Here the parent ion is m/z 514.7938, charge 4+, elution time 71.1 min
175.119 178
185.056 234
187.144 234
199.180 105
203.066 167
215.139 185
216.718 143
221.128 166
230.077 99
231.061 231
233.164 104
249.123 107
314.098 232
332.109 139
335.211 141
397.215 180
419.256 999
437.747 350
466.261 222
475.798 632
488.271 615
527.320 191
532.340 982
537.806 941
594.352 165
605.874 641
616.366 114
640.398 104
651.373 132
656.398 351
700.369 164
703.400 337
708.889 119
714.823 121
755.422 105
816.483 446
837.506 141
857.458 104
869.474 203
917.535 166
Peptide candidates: {"KDLIGIDNLVTPGREFIR": 0.90}
PTMs: none
Formula: C92H154N26O27
Mass error: -0.8 ppm
Cleavages seen: 8 of 17
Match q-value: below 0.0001
Source protein: FERM, ARHGEF and pleckstrin domain-containing protein 1 (Farp1, F8VPU2)
Position in protein: 748-765
Residues whose order the peaks leave open: K1-G5, P12-I17
Fragment annotation: 175.119 is y1 | 437.747 is y7 2+ | 488.271 is y8 2+ | 527.320 is b5 | 537.806 is y9 2+ | 594.352 is y10 2+ | 640.398 is b6 | 651.373 is y11 2+ | 700.369 is y12-NH3 2+ | 703.400 is y5-NH3 | 708.889 is y12 2+ | 755.422 is b7 | 857.458 is y7-NH3 | 869.474 is b8

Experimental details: Sample organism: Mus musculus. The sample: strain: NRAS-mutated mouse melanoma cells; material: cultured melanoma cells; medium: HAM F-12 with 10% fetal bovine serum; extract: anti-ARAF immunoprecipitation, on-bead tryptic digest. Proteolysis: trypsin. Precursors were fragmented using HCD; instrument: Q Exactive HF-X.